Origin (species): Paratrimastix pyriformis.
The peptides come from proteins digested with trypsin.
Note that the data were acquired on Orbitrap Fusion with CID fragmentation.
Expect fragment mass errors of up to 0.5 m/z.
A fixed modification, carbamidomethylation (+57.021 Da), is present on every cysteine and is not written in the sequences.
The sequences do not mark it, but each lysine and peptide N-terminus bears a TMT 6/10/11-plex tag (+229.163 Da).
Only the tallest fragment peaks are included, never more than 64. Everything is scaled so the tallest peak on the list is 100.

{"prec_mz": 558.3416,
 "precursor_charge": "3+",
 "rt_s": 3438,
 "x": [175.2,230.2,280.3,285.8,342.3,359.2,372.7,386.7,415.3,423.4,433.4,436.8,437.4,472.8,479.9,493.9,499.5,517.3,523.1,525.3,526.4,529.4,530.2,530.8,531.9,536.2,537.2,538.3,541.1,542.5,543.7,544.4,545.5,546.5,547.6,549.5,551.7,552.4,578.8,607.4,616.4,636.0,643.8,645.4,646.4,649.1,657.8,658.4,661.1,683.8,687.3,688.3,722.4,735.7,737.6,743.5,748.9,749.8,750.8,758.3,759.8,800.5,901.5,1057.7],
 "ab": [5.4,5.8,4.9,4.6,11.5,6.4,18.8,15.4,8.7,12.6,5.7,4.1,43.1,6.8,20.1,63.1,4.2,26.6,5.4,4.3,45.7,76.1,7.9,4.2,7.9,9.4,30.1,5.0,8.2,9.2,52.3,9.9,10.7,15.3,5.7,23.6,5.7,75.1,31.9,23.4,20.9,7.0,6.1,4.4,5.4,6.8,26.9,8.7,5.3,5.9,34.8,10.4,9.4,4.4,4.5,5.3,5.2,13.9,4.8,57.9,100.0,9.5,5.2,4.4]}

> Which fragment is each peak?
175.2 [y1 +R] | 359.2 [y3 +PS] | 517.3 [y5 +GT] | 687.3 [y7 +AV] | 800.5 [y8 +I] | 901.5 [y9 +T] | 543.7 [y12(2+) +GGA] | 386.7 [b4(2+)] | 437.4 [b5(2+) +T] | 493.9 [b6(2+) +I] | 1057.7 [b7 +A] | 529.4 [b7(2+)] | 578.8 [b8(2+) +V] | 607.4 [b9(2+) +G] | 657.8 [b10(2+) +T] | 749.8 [b12(2+) +PS] | 342.3 [y3-NH3 or b3-H2O(2+)] | 616.4 [y6 or a2] | 552.4 [prec-H2O(3+)] | 688.3 [y7+i]

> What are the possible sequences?
KGGATIAVGTPSR (high)

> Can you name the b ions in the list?
b4, b5, b6, b7, b8, b9, b10 and b12.

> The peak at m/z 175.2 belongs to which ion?
m/z 175.2 is labelled y1, which refers to the last residue (R), charge 1+.

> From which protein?
Uncharacterized protein (PAPYR_2411, A0ABQ8UX57), residues 341 to 353.

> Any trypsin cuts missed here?
Yes, 1; the enzyme did not cut after K1.